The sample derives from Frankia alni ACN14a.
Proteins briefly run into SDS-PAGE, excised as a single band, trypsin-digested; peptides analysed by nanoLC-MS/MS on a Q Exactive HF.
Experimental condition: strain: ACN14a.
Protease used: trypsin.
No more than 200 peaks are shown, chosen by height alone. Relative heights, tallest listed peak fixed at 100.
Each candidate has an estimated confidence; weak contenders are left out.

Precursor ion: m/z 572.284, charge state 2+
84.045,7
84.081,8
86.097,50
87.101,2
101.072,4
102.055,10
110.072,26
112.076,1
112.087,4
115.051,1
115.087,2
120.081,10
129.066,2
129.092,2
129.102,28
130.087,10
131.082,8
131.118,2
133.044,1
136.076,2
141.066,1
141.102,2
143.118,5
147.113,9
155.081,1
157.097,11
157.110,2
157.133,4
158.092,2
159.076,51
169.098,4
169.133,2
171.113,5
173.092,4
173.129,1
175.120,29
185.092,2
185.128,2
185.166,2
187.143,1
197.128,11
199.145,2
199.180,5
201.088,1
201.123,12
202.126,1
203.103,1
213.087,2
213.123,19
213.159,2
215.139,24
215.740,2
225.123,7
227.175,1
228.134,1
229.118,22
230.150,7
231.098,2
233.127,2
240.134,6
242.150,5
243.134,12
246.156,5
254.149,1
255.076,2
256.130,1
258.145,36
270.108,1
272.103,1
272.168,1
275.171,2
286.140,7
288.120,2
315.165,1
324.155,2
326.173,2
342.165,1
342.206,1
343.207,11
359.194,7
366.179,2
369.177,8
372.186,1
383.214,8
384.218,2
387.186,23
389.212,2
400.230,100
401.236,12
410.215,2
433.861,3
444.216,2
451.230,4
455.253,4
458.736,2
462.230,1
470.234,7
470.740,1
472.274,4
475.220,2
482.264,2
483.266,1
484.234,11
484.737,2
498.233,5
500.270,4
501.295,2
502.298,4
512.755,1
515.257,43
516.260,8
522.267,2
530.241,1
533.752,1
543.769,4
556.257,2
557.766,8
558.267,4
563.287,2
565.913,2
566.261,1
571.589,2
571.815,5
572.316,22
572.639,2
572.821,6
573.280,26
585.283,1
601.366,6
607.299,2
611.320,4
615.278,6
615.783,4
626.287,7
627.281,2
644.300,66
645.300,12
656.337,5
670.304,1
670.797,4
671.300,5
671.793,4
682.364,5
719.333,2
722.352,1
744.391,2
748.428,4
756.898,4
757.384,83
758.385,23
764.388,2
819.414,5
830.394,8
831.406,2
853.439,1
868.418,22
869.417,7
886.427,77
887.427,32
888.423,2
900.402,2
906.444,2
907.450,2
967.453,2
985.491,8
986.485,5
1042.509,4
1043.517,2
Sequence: TGVELEDGPAR
Probability: 0.99
Mods: none; Chemical formula: C47H78N14O19; Monoisotopic mass: 1142.5568 Da; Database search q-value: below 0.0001; Organism: Frankia alni; Precursor neutral mass: 1142.553 Da; Order not fixed by the main ion series: none
Interpreted peaks: immonium E-H2O at 84.045 | immonium L/I at 86.097 | immonium L/I 13C at 87.101 | immonium E at 102.055 | immonium R-NH3 at 112.087 | int GV-CO at 129.102 | a2 at 131.082 | b2-H2O at 141.066 | int PA-CO at 141.102 | int GP at 155.081 | int GV at 157.097 | y1-H2O at 157.110 | y1-NH3 at 158.092 | b2 at 159.076 | int PA at 169.098 | y1 at 175.120 | int VE-CO at 201.123 | int VE-CO 13C at 202.126 | int EL-CO at 215.139 | int EL-H2O at 225.123 | int VE at 229.118 | a3 at 230.150 | b3-H2O at 240.134 | int EL at 243.134 | y2 at 246.156 | b3 at 258.145 | int DGP at 270.108 | int GVE at 286.140 | y3 at 343.207 | a4 at 359.194 | b4-H2O at 369.177 | b4 at 387.186 | y4 at 400.230 | y4 13C at 401.236 | a5 at 472.274 | b5-H2O at 482.264 | y5-NH3 at 498.233 | b5 at 500.270 | y10-H2O^2 at 512.755 | y5 at 515.257 | y5 13C at 516.260 | y6-H2O at 626.287 | y6 at 644.300 | y6 13C at 645.300 | y7 at 757.384 | y7 13C at 758.385 | y8-H2O at 868.418 | y8-H2O 13C at 869.417 | y8 at 886.427 | y8 13C at 887.427 | y8 13C2 at 888.423 | y9 at 985.491 | y10 at 1042.509 | y10 13C at 1043.517
Another precursor seems to contribute: TTAIRDGDHFVLNGAK, 3+, precursor 572.30. Ions: y1 at 147.113 | b2 at 203.103 | y3 at 275.171 | y4 at 389.212 | y5 at 502.298 | y6 at 601.366 | b9 at 967.453